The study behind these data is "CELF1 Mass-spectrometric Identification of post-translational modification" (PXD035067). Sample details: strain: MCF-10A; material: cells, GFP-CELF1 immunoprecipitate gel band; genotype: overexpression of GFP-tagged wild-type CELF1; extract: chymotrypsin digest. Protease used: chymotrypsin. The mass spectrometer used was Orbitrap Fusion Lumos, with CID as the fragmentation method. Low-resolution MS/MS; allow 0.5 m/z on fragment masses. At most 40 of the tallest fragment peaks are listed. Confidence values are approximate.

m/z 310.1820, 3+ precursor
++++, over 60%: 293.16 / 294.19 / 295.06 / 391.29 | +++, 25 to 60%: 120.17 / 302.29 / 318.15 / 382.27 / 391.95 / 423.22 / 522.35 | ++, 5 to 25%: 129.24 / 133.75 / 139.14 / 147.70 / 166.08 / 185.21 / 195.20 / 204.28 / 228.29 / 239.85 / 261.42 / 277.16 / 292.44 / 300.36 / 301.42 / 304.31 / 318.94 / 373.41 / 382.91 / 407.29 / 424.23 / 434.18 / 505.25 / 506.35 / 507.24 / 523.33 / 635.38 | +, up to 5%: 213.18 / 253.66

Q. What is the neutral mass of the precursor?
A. 927.524 Da = 3 × (m/z − 1.00728).

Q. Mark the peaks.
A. imm F 120.17, b2²⁺ 147.70, y1 166.08, b3²⁺ 204.28, b4²⁺ 253.66, y2-H2O or b2-NH3 277.16, b2 294.19, y2 295.06, parent-H2O³⁺ 304.31, y5²⁺ or b5²⁺ 318.15, b6-H2O²⁺ 373.41, b6²⁺ 382.27, b3 407.29, y3 423.22, y3 M+1 424.23, y4-NH3 505.25, b4 506.35, b4 M+1 507.24, y4 522.35, y4 M+1 523.33, y5 635.38

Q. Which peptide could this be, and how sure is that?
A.
1) RHIVKEF - 99%

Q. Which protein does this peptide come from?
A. Stress-70 protein, mitochondrial (HSPA9, P38646), residues 284 to 290.